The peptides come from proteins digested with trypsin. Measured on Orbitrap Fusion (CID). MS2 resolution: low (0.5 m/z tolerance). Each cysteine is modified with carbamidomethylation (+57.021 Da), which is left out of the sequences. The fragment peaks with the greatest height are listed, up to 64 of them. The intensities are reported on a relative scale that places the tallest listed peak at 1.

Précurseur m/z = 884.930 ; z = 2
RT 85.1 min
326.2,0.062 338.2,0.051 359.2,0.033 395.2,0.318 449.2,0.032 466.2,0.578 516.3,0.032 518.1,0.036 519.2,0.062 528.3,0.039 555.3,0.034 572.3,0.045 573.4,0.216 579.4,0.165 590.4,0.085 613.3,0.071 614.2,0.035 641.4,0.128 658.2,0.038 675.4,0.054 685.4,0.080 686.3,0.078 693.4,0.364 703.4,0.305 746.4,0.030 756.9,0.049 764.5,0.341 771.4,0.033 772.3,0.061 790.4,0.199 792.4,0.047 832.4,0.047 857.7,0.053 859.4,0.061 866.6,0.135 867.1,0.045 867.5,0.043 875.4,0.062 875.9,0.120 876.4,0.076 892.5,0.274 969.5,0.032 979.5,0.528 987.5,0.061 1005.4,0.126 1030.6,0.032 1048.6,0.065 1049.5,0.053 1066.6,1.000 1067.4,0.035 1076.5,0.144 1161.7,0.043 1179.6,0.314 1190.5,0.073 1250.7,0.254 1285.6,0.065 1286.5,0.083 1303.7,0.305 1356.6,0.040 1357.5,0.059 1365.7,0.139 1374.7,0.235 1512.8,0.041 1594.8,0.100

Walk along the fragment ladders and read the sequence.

Precursor m/z 884.930, charge 2+, neutral mass 1767.845 Da.

y series | from C-terminus | start H2O + H+ (19.018):
y2 338.2: +319.2 = a gap that fits R + Y (order open)
y3 395.2: +57.0 = G
y4 466.2: +71.0 = A
y5 579.4: +113.2 = L/I
y6 693.4: +114.0 = N
y7 764.5: +71.1 = A
y8 892.5: +128.0 = K/Q
y9 979.5: +87.0 = S
y10 1066.6: +87.1 = S
y11 1179.6: +113.0 = L/I
y12 1250.7: +71.1 = A
y13 1365.7: +115.0 = D
y14 1512.8: +147.1 = F
The whole peptide (MH+) lies 256.1 above the last y ion, matching possibly K/Q + K/Q

From the N-terminus, the b series, with one proton (1.007) as its origin:
b? 519.2: +518.2 = a stretch of undetermined residues
b? 703.4: +184.2 = a gap that fits A + L/I, or P + S (order open)
b? 790.4: +87.0 = S
b? 1005.4: +215.0 = a gap that fits K/Q + S, or N + T (order open)
b? 1076.5: +71.1 = A
b? 1190.5: +114.0 = N
b? 1303.7: +113.2 = L/I
b? 1374.7: +71.0 = A
b? 1594.8: +220.1 = a gap that fits G + Y (order open)
End of the b ladder to MH+ - H2O: 156.0 = R

Joining the ladders at b 1594.8 and y 338.2: 163.1 = Y

Reading, N- to C-terminus: {256.1}FDALSS(K/Q)ANLAGYR (unresolved stretches are given as masses). Any L could be I.

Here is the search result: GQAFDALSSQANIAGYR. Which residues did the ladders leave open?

The gap of 256.1 is GQA, calculated 256.117.
Total: 1767.854 Da calculated, 1767.845 Da from the precursor.

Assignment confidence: 99%
Fragment annotation:
- y(2), 338.2
- y(3), 395.2
- y(4)-NH3, 449.2
- y(4), 466.2
- b(5), 519.2
- b(6)-H2O, 572.3
- b(6)-NH3, 573.4
- y(5), 579.4
- b(6) or y(11)^2, 590.4
- b(7)-H2O, 685.4
- y(6), 693.4
- b(7), 703.4
- y(7)-H2O, 746.4
- y(14)^2, 756.9
- y(7), 764.5
- b(8), 790.4
- y(15)^2, 792.4
- b(9)-H2O, 859.4
- y(8)-NH3, 875.4
- parent-H2O^2, 875.9
- y(8), 892.5
- y(9), 979.5
- b(10)-H2O, 987.5
- b(10), 1005.4
- y(10), 1066.6
- y(10) isotope, 1067.4
- b(11), 1076.5
- y(11)-H2O, 1161.7
- y(11), 1179.6
- b(12), 1190.5
- y(12), 1250.7
- b(13)-H2O, 1285.6
- b(13)-NH3, 1286.5
- b(13), 1303.7
- b(14)-H2O, 1356.6
- y(13), 1365.7
- b(14), 1374.7
- y(14), 1512.8
- b(16), 1594.8